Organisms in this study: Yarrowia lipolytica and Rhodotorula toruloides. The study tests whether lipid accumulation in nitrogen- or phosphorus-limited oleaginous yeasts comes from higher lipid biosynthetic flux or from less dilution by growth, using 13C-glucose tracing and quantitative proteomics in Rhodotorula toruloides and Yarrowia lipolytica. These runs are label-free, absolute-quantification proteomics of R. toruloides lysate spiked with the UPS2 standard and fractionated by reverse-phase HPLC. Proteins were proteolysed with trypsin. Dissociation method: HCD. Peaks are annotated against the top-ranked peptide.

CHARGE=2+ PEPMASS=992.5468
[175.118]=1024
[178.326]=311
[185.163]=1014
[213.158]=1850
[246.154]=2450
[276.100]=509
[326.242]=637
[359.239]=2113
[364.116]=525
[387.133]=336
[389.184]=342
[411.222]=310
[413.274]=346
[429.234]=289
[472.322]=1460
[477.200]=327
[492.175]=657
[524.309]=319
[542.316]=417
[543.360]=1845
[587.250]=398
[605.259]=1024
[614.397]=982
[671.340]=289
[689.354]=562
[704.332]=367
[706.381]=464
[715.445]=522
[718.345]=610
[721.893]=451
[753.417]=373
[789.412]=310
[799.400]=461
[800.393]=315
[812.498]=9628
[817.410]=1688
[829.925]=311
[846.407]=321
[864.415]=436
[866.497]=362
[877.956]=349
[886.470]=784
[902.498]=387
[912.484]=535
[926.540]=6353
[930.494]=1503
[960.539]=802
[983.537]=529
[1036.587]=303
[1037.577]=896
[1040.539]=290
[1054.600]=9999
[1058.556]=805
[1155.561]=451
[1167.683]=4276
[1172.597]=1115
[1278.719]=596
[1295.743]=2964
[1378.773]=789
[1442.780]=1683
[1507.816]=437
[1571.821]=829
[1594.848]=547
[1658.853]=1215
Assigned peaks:
* 175.12 = y1 +R
* 246.15 = y2 +A
* 359.24 = y3 +I
* 472.32 = y4 +L
* 543.36 = y5 +A
* 614.40 = y6 +A
* 715.45 = y7 +T
* 812.50 = y8 +P
* 926.54 = y9 +N
* 1054.60 = y10 +Q
* 1167.68 = y11 +I
* 1295.74 = y12 +Q
* 1442.78 = y13 +M(ox)
* 721.89 = y13 2+
* 1571.82 = y14 +E
* 1658.85 = y15 +S
* 829.93 = y15 2+
* 886.47 = y16 2+ +L
* 213.16 = b2 +VL
* 326.24 = b3 +L
* 413.27 = b4 +S
* 542.32 = b5 +E
* 689.35 = b6 +M(ox)
* 817.41 = b7 +Q
* 930.49 = b8 +I
* 1058.56 = b9 +Q
* 1172.60 = b10 +N
* 1036.59 = y10-H2O
* 1037.58 = y10-NH3
* 1278.72 = y12-NH3
* 1378.77 = y13-CH4SO
* 1507.82 = y14-CH4SO
* 1594.85 = y15-CH4SO
* 877.96 = y16-NH3 2+
* 524.31 = b5-H2O
* 671.34 = b6-H2O
* 753.42 = b7-CH4SO
* 799.40 = b7-H2O
* 800.39 = b7-NH3
* 866.50 = b8-CH4SO
* 912.48 = b8-H2O
* 1040.54 = b9-H2O
* 1155.56 = b10-NH3
* 185.16 = a2
* 789.41 = a7
* 902.50 = a8
* 983.54 = precursor-H2O 2+
* 276.10 = int. M(ox)Q
* 364.12 = int. SEM(ox)
* 389.18 = int. M(ox)QI
* 477.20 = int. LSEM(ox)
* 492.18 = int. SEM(ox)Q
Ranked matches: {"VLLSEM(ox)QIQNPTAALIAR": 0.99}
Mods: oxidation on M6
Elemental formula: C86H150N24O27S
Calculated monoisotopic mass: 1983.0823 Da
Precursor mass error: -1.6 ppm
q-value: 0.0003